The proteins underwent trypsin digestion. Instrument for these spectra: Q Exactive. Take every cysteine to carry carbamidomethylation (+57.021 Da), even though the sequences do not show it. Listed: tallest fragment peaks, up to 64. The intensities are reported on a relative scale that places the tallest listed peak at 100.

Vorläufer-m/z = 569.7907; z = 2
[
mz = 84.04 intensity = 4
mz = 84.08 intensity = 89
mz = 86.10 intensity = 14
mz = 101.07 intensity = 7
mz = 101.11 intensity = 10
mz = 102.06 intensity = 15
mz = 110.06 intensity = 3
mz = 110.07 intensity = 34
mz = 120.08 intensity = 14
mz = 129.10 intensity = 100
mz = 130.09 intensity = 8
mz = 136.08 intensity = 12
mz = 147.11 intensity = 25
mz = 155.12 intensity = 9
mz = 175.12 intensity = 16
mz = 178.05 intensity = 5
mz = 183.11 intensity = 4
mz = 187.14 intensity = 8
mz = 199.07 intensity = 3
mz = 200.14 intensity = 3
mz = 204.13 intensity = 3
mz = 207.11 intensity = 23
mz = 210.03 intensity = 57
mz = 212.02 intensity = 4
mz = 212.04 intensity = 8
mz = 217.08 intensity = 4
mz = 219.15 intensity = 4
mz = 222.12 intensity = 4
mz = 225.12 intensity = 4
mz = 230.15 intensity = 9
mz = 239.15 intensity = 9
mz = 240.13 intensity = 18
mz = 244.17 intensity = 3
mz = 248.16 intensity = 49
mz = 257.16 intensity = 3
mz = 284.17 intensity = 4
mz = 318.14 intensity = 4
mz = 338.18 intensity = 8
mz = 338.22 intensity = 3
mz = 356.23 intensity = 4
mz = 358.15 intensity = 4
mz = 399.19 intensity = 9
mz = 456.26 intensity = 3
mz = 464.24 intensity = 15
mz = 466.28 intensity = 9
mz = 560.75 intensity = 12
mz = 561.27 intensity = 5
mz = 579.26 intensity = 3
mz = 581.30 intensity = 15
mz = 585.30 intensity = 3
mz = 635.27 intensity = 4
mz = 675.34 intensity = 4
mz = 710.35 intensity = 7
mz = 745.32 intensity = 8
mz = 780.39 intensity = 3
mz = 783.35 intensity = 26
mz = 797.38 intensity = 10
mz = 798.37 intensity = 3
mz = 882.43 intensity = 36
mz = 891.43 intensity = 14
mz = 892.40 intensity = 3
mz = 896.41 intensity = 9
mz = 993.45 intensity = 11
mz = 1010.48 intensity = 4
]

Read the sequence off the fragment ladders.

The neutral mass of the precursor (m/z 569.7907, 2+) is 1137.567 Da.

y ladder from the C-terminus, baseline water + proton = 19.018:
y1 147.11: +128.09 = K
y2 248.16: +101.05 = T
y4 464.24: +216.08 = maybe D + T, or E + S; order not shown
y5 579.26: +115.02 = D
y7 783.35: +204.09 = maybe F + G; order not shown
y8 882.43: +99.08 = V
y9 1010.48: +128.05 = Q
The last y ion falls 128.09 short of MH+, which corresponds to K

Starting from a proton (1.007), the b series reads from the N-terminus:
b2 257.16: +256.15 = maybe K + Q; order not shown
b3 356.23: +99.07 = V
b ion 675.34: +319.11 = an unresolved gap
b ion 891.43: +216.09 = maybe D + T, or E + S; order not shown
Gap between the last b ion and the whole peptide (MH+, less water): 229.13 = maybe K + T; order not shown

Together the steps give KQV<204.09>D<216.09>TK, with each open stretch written as its mass.

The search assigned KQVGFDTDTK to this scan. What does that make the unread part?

GF accounts for the 204.09 gap (calc. 204.090).
TD accounts for the 216.09 gap (calc. 216.075).
The whole peptide comes to 1137.567 Da, against 1137.567 measured.

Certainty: 99%
What each peak is: 147.11 (y1), 248.16 (y2), 464.24 (y4), 579.26 (y5), 783.35 (y7), 882.43 (y8), 1010.48 (y9), 257.16 (b2), 356.23 (b3), 675.34 (b6), 891.43 (b8), 129.10 (y1-H2O), 130.09 (y1-NH3), 230.15 (y2-H2O), 993.45 (y9-NH3), 239.15 (b2-H2O), 240.13 (b2-NH3), 338.22 (b3-H2O), 101.11 (a1), 561.27 (precursor-NH3++), 84.04 (imm(Q-NH3)), 84.08 (imm(K-NH3)), 101.07 (imm(Q)), 120.08 (imm(F))